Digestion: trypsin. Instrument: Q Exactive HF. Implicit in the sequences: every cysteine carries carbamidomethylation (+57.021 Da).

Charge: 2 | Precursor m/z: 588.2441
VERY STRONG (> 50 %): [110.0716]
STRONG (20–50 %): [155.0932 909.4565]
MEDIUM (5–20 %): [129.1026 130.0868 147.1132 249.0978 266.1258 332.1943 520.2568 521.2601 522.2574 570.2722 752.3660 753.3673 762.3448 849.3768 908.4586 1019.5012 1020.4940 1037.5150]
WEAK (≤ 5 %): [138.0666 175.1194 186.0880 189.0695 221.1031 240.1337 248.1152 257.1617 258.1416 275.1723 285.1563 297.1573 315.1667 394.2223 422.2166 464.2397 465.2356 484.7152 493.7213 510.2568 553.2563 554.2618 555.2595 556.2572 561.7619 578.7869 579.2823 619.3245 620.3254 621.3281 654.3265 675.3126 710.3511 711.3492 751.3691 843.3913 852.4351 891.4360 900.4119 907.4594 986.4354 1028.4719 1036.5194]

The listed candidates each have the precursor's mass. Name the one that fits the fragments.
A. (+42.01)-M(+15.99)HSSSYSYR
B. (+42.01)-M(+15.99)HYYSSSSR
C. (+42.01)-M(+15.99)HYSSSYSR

A fits best. b and y ion matches: 6 for A, 4 for B and 4 for C.

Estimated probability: 0.99
Peak assignments: 110.0716 [H immonium], 175.1194 [y1], 484.7152 [y8-H2O++], 493.7213 [y8++], 570.2722 [y4-H2O], 675.3126 [y5], 762.3448 [y6], 849.3768 [y7], 986.4354 [y8]